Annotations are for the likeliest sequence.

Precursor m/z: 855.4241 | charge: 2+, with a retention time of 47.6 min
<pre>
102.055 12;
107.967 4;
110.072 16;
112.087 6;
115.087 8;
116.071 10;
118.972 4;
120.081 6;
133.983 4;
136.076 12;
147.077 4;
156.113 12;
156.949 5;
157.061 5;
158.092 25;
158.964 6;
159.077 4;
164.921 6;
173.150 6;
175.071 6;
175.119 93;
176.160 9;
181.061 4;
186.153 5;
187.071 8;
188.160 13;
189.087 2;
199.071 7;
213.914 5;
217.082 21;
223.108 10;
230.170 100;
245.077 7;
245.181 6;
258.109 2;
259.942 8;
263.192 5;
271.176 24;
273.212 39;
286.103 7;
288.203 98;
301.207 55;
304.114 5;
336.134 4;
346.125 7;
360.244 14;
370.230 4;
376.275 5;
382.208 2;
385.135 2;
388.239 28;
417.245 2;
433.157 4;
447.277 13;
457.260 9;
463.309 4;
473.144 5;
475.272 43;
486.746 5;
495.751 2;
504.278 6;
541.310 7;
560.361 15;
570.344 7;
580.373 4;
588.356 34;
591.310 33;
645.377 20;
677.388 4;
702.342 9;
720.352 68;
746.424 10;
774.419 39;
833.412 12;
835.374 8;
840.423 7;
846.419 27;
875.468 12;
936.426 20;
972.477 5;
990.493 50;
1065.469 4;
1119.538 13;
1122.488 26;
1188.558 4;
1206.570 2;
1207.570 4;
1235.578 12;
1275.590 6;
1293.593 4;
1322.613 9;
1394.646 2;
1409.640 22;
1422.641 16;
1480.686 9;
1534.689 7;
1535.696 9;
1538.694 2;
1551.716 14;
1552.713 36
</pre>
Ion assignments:
mz,ion
175.119,y1
288.203,y2
417.245,y3
504.278,y4
591.310,y5
720.352,y6
835.374,y7
936.426,y8
1065.469,y9
1122.488,y10
1235.578,y11
1322.613,y12
1409.640,y13
301.207,b1
388.239,b2
475.272,b3
588.356,b4
645.377,b5
774.419,b6
875.468,b7
990.493,b8
1119.538,b9
1206.570,b10
1293.593,b11
1422.641,b12
158.092,y1-NH3
271.176,y2-NH3
702.342,y6-H2O
370.230,b2-H2O
457.260,b3-H2O
570.344,b4-H2O
972.477,b8-H2O
1188.558,b10-H2O
1275.590,b11-H2O
273.212,a1
360.244,a2
447.277,a3
560.361,a4
746.424,a6
1394.646,a12
846.419,parent-H2O^2+
147.077,int SS-CO
157.061,int SS-H2O
159.077,int GE-CO
175.071,int SS
187.071,int GE
189.087,int TD-CO
199.071,int TD-H2O
217.082,int TD
245.077,int DE
286.103,int ESS-H2O
304.114,int ESS
346.125,int ETD
433.157,int TDES
102.055,imm E
112.087,imm R-NH3
230.170,cleaved tag
Suggested sequence: [+229.1629]-ASSLGETDESSELR
ID confidence: firm, 99%
Calculated mass: 1708.8318 Da | Precursor mass error: +1.1 ppm | Intensity explained: 78% | Bonds covered: 13 of 13 | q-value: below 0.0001 | Source protein: Serine/threonine-protein kinase N2 (Pkn2, Q8BWW9) | Location: 580-593 | Taxon: Mus musculus | Order not shown by the fragments: none

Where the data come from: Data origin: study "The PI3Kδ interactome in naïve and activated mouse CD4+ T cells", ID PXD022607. Biological source: Mus musculus. Affinity purification of biotin-tagged PI3K p110δ from primary mouse CD4+ T cells, compared with control purifications from BirA-only mice, identifies the p110δ interactome. Purifications from unstimulated and TCR-stimulated cells were compared, and the interactome of naïve CD4+ T cells was compared with that of IL-2-expanded T cell blasts. Three independent experiments were TMT10plex-labelled and pooled. The sample: material: CD4+ T cell blasts; extract: streptavidin affinity purification; mixed: p110δ-AviTag vs control pull-down, unstimulated vs TCR-stimulated. For digestion, trypsin was used. Note that the data were acquired on Q Exactive Plus with HCD fragmentation.